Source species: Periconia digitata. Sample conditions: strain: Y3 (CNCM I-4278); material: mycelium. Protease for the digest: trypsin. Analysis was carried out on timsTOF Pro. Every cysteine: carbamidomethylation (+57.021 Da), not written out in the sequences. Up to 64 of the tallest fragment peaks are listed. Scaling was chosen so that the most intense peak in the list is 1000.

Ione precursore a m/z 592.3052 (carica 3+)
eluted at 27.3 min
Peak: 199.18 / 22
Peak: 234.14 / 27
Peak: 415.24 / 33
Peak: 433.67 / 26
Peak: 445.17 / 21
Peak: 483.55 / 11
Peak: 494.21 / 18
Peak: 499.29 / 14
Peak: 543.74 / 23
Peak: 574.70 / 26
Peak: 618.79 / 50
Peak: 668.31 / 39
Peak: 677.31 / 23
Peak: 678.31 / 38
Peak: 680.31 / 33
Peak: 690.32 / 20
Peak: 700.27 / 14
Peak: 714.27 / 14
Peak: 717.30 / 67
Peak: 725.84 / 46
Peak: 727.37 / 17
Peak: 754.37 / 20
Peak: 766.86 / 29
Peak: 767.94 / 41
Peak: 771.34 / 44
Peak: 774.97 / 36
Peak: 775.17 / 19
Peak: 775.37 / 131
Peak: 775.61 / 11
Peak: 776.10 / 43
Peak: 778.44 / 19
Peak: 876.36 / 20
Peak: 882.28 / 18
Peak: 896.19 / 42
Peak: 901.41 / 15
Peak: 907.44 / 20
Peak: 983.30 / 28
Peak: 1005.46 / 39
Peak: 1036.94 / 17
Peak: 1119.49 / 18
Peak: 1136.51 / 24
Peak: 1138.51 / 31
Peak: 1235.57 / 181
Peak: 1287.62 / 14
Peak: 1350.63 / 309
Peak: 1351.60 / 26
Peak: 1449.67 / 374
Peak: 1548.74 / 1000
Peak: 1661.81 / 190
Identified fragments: {"234.14": "y2", "907.44": "y7", "1136.51": "y9", "1235.57": "y10", "1449.67": "y12", "1548.74": "y13", "1661.81": "y14", "199.18": "a2"}
Ranked matches:
- IIVVDVNDTKEEWSK, probability 99%
Calculated monoisotopic mass: 1773.9149 Da
Intensity explained: 55%
Backbone bonds with an ion: 7 of 14
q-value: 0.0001
Protein: S-(hydroxymethyl)glutathione dehydrogenase (PDIGIT_LOCUS5901, A0A9W4XIH2)
Organism: Periconia digitata
Measured neutral mass: 1773.894 Da